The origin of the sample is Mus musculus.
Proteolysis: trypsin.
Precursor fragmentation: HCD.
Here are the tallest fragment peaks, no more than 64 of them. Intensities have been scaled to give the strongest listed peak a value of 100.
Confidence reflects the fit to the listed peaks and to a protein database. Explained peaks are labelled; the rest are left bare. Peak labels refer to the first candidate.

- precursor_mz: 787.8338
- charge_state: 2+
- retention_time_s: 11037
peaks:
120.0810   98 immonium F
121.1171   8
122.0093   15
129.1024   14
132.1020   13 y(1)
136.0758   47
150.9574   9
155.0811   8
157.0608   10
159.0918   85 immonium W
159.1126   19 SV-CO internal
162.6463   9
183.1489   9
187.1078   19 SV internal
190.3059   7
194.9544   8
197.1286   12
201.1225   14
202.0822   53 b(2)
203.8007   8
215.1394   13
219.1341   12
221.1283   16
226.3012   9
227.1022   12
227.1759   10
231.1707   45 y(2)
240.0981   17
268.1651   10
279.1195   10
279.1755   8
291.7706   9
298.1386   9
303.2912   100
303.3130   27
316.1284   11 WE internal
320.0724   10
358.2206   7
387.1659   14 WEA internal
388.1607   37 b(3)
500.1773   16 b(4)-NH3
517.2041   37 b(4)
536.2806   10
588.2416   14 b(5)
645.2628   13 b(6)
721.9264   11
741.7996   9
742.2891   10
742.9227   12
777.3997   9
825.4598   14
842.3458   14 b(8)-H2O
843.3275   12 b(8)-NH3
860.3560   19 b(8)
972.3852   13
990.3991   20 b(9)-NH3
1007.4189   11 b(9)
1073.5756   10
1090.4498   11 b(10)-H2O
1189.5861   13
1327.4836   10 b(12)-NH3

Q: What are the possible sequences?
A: SNWEAGNTFTC[+45.9877]SVL [high]